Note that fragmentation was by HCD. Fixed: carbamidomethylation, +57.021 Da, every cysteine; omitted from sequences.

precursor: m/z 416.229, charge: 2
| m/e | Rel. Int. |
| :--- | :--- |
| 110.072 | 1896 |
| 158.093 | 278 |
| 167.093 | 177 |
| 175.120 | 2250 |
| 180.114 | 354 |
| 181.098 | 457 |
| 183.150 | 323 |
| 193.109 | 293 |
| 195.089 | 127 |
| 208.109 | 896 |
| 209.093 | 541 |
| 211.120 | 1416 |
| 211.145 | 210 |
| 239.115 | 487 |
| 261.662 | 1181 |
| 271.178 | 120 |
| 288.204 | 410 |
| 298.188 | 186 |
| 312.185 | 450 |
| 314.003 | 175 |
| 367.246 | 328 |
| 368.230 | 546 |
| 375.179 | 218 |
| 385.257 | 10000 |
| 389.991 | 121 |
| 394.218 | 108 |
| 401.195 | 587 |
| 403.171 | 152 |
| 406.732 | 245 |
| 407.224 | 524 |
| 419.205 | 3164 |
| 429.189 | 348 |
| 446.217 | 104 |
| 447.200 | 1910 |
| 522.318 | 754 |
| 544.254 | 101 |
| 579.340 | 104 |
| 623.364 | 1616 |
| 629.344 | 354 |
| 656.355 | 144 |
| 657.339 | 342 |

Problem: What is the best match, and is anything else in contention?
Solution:
1) (-17.03)-QPTHPIR (confidence 0.99)

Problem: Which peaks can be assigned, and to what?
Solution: imm H (110.072), y(1)-NH3 (158.093), y(1) (175.120), a(2) (181.098), internal PI-CO (183.150), b(2) (209.093), internal TH-CO (211.120), internal PI (211.145), internal TH (239.115), y(4)(2+) (261.662), y(2)-NH3 (271.178), y(2) (288.204), y(5)(2+) (312.185), y(3)-H2O (367.246), y(3)-NH3 (368.230), y(3) (385.257), precursor-H2O(2+) (407.224), a(4) (419.205), b(4)-H2O (429.189), b(4) (447.200), y(4) (522.318), b(5) (544.254), y(5) (623.364), a(6) (629.344), b(6) (657.339)

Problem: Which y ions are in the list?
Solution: y1, y2, y3, y4 and y5.